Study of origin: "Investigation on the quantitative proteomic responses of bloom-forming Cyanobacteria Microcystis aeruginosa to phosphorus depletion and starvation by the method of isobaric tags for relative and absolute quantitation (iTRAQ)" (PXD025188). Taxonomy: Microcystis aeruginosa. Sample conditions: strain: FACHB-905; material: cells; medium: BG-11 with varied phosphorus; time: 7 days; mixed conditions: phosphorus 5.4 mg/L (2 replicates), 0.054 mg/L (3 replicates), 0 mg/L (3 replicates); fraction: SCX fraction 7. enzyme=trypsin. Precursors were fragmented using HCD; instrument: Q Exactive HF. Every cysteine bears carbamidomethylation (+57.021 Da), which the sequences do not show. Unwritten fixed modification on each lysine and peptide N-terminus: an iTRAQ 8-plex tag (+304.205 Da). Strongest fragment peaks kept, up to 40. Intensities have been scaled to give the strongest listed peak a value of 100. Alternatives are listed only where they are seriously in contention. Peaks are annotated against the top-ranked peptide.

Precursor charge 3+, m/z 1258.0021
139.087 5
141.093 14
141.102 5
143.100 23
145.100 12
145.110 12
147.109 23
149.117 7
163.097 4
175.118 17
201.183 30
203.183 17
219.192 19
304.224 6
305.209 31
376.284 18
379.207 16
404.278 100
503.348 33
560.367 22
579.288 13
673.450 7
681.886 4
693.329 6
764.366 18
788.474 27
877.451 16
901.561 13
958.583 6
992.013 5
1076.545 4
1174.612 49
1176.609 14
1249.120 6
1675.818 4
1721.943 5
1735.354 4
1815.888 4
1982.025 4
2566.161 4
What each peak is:
175.118,y1 +R
379.207,y3 +GF
579.288,y5 +AE
693.329,y6 +N
764.366,y7 +A
877.451,y8 +I
1174.612,y11 +PTV
404.278,b1 +V
503.348,b2 +V
560.367,b3 +G
673.450,b4 +I
788.474,b5 +D
901.561,b6 +L
958.583,b7 +G
376.284,a1
305.209,intact tag
Candidate: VVGIDLGTTNSCVAVMEGGKPTVIANAEGFR via the M+1 peak (favoured, 70%); alternatively VVGIDLGTTN[Deamidated]SCVAVMEGGKPTVIANAEGFR (outside chance, 15%)
Either deamidation, or the instrument picked a heavier isotope.
Protein match: Chaperone protein DnaK (dnaK, B0JTZ6); Residues: 4-34; Neutral mass: 3770.984 Da (M+1 peak)